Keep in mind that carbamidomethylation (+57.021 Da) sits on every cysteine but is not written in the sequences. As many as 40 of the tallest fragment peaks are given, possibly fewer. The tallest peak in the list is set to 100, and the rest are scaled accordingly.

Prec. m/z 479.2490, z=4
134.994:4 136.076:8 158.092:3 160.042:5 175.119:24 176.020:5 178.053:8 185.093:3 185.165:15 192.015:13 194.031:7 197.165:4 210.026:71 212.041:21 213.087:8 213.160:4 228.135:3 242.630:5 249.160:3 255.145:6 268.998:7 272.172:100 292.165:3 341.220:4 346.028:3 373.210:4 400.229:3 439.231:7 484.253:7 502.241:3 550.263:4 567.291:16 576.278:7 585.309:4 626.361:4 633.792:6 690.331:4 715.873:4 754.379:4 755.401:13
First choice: IVQYHRQPFFNPDPR (0.90)
Molecular formula: C89H128N26O22
Precursor mass error: -1.4 ppm
Matched intensity: 45%
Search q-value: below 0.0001
Organism: Leishmania tarentolae
Neutral mass: 1912.967 Da
Stretches of unproven order: I1-V2, Y4-N11, P12-D13
Fragment assignments:
  175.119 y1
  272.172 y2
  484.253 y4
  242.630 y4 2+
  213.160 b2
  341.220 b3
  715.873 b11 2+
  158.092 y1-NH3
  255.145 y2-NH3
  185.165 a2
  185.093 PD-CO internal
  213.087 PD internal
  228.135 VQ internal
  136.076 imm. Y

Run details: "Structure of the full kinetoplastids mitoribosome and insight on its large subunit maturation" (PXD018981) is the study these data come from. Species in the dataset: Leishmania tarentolae and Trypanosoma cruzi cruzi. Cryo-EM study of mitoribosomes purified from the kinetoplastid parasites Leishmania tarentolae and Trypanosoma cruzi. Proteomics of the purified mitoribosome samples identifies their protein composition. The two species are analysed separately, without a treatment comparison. Protease used: trypsin. Which instrument? Q Exactive.